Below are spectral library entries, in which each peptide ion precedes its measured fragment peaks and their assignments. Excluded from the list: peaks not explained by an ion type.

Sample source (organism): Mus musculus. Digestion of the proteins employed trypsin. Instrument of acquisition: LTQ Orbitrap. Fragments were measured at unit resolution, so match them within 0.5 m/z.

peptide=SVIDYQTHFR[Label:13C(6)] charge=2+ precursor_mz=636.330
187.13 : 4 = b2
328.15 : 20 = y2
429.24 : 20 = y6++
447.15 : 3 = y3-H2O
465.18 : 19 = y3
486.65 : 27 = y7++
543.37 : 100 = y8++
550.20 : 3 = a5
566.21 : 35 = y4
578.31 : 4 = b5
592.84 : 9 = y9++
627.12 : 55 = prec-H2O++
694.33 : 30 = y5
695.41 : 4 = y5 isotope
857.32 : 51 = y6
858.39 : 5 = y6 isotope
926.25 : 5 = b8-H2O
944.34 : 11 = b8
945.30 : 3 = b8 isotope
972.36 : 54 = y7
973.27 : 6 = y7 isotope
1085.38 : 30 = y8
1086.46 : 6 = y8 isotope
1091.38 : 8 = b9
1092.28 : 3 = b9 isotope
Confidence in the match: 0.99

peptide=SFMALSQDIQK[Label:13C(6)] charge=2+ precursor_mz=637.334
281.21 : 10 = y2
366.16 : 13 = b3
394.34 : 10 = y3
419.13 : 30 = b4-H2O or y7++
436.94 : 15 = b4
520.18 : 36 = y9++
532.19 : 42 = b5-H2O
533.24 : 15 = b5-H2O isotope
550.14 : 78 = b5
628.04 : 100 = prec-H2O++
724.52 : 95 = y6
747.22 : 19 = b7-H2O
765.17 : 20 = b7
837.45 : 81 = y7
880.32 : 17 = b8
908.50 : 58 = y8
975.48 : 15 = b9-H2O
1039.56 : 29 = y9
1121.45 : 48 = b10
Confidence in the match: 0.99

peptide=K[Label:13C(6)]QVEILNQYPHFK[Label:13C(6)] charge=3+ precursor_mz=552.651
470.28 : 28 = y7++
534.21 : 100 = y4
535.28 : 38 = y4 isotope
604.34 : 44 = b5
678.81 : 18 = b11++
697.34 : 67 = y5
752.49 : 63 = b12++
761.55 : 46 = y12++
825.37 : 29 = y6
939.38 : 19 = y7
959.46 : 16 = b8
Confidence in the match: 0.99